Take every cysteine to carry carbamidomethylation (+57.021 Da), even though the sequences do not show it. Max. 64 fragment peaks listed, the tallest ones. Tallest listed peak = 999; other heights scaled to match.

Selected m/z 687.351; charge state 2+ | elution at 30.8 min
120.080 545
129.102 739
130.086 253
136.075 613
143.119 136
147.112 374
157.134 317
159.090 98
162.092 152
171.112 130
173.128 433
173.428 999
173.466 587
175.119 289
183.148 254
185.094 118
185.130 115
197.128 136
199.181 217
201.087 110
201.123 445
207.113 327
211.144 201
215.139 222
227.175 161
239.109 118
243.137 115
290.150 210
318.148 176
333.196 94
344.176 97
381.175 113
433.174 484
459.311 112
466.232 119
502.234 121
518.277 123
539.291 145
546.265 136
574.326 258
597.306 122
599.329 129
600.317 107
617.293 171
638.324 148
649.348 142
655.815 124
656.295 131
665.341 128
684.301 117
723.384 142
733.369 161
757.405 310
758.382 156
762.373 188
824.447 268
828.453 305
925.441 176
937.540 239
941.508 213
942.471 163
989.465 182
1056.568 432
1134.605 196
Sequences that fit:
1. [+26.0157]-YQDLAAFGHIGR | outside chance
Precursor neutral mass: 1372.687 Da
Fragment matches:
120.080 545 immonium F
129.102 739 n/a
130.086 253 n/a
136.075 613 immonium Y
143.119 136 n/a
147.112 374 n/a
157.134 317 n/a
159.090 98 n/a
162.092 152 a1
171.112 130 n/a
173.128 433 n/a
173.428 999 n/a
173.466 587 n/a
175.119 289 y1
183.148 254 n/a
185.094 118 n/a
185.130 115 n/a
197.128 136 n/a
199.181 217 n/a
201.087 110 n/a
201.123 445 n/a
207.113 327 n/a
211.144 201 n/a
215.139 222 n/a
227.175 161 n/a
239.109 118 n/a
243.137 115 n/a
290.150 210 a2
318.148 176 b2
333.196 94 n/a
344.176 97 n/a
381.175 113 n/a
433.174 484 b3
459.311 112 n/a
466.232 119 n/a
502.234 121 n/a
518.277 123 n/a
539.291 145 n/a
546.265 136 b4
574.326 258 n/a
597.306 122 n/a
599.329 129 n/a
600.317 107 n/a
617.293 171 b5
638.324 148 n/a
649.348 142 n/a
655.815 124 n/a
656.295 131 n/a
665.341 128 n/a
684.301 117 n/a
723.384 142 n/a
733.369 161 n/a
757.405 310 y7
758.382 156 n/a
762.373 188 n/a
824.447 268 n/a
828.453 305 y8
925.441 176 n/a
937.540 239 n/a
941.508 213 n/a
942.471 163 n/a
989.465 182 n/a
1056.568 432 y10
1134.605 196 n/a

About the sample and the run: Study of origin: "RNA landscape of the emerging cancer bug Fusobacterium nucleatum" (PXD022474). The material is from Fusobacterium nucleatum subsp. nucleatum ATCC 23726. The peptides come from proteins digested with trypsin. Mass spectrometer Orbitrap Fusion, fragmentation HCD.